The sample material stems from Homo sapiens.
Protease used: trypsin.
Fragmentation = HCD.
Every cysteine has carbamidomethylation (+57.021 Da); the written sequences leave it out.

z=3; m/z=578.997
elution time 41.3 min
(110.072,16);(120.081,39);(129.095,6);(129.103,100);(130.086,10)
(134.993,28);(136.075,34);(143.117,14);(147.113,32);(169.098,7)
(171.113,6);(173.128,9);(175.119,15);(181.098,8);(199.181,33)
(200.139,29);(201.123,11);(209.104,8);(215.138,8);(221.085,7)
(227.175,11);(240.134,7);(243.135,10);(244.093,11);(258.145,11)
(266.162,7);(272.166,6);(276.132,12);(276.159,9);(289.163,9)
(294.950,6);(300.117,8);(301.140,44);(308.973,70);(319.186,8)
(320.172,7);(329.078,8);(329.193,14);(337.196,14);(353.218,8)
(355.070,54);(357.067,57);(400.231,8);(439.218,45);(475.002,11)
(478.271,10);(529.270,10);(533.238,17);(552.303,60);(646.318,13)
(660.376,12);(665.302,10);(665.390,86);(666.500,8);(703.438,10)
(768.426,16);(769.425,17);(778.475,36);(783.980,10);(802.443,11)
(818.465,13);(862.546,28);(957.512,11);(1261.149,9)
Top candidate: KAHKYSELIILYEK
Conf.: 99%
Lower-ranked matches: none
Modifications: none | Theoretical neutral mass: 1733.9716 Da | From protein: Vam6/Vps39-like protein (VPS39, Q96JC1) | Residues: 498-511 | Taxon: Homo sapiens | Measured neutral mass: 1733.969 Da
Peak assignments: immonium H = 110.072; y1-18 = 129.103; y1-17 = 130.086; immonium Y = 136.075; y1 = 147.113; b2 = 200.139; y2-18 = 258.145; y2 = 276.159; b3-18 = 319.186; b3-17 = 320.172; b3 = 337.196; y3 = 439.218; y4 = 552.303; y5 = 665.390; y12(2+) = 768.426; y6 = 778.475; b8 = 957.512